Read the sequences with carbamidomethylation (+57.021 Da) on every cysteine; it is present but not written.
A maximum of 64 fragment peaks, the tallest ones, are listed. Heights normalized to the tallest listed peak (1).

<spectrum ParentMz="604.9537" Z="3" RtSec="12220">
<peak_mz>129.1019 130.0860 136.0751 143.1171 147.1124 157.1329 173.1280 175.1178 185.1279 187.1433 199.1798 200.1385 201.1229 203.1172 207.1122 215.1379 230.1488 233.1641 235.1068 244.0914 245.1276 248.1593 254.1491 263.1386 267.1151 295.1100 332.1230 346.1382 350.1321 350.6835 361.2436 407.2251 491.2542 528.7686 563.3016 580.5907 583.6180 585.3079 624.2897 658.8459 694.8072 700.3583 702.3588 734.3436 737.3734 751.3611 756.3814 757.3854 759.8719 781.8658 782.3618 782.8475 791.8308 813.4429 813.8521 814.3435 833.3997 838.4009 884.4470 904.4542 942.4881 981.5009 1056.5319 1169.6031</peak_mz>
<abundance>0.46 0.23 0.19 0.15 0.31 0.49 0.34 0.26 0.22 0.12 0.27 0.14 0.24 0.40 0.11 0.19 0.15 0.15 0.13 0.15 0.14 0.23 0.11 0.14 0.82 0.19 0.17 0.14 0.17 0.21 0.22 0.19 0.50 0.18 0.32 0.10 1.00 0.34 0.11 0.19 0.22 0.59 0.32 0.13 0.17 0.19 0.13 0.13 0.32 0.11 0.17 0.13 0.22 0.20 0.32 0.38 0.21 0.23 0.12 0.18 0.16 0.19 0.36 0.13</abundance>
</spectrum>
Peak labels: p-CH4SO^3 = 583.6180 | a2 = 267.1151 | y6 = 700.3583 | y1-H2O = 129.1019 | y9 = 1056.5319 | y10^2 = 585.3079 | y12^2 = 702.3588 | y5 = 563.3016 | y13^2 = 759.8719 | y1 = 147.1124 | y2 = 248.1593 | y1-NH3 = 130.0860 | y3 = 361.2436 | y6^2 = 350.6835 | y14^2 = 833.3997 | y7 = 813.4429 | y11^2 = 658.8459 | y7^2 = 407.2251 | y13-NH3^2 = 751.3611 | b2 = 295.1100 | y9^2 = 528.7686 | internal FDS = 350.1321 | internal FDS-H2O = 332.1230 | y8 = 942.4881 | y2-H2O = 230.1488 | b3-CH4SO = 346.1382 | y10 = 1169.6031
Top hit: M[+15.9949]FDSFLNELHSDITK
Confidence: 99%
PTMs: oxidation on M1
Theoretical neutral mass: 1811.8400 Da
Mass error: -0.4 ppm

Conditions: The study examines how naturally resistant marine Synechococcus cyanobacteria resist infection by specialist and generalist cyanophages, and whether resistance acts outside the cell (blocking entry) or inside it (arrest during infection). Proteomics was run on cyanobacterial cultures infected with cyanophages, plus an uninfected culture. Conditions of this sample: organism: Synechococcus; treatment: cyanophage infection. The proteins had been digested by trypsin. Acquisition details: instrument Q Exactive, fragmentation HCD.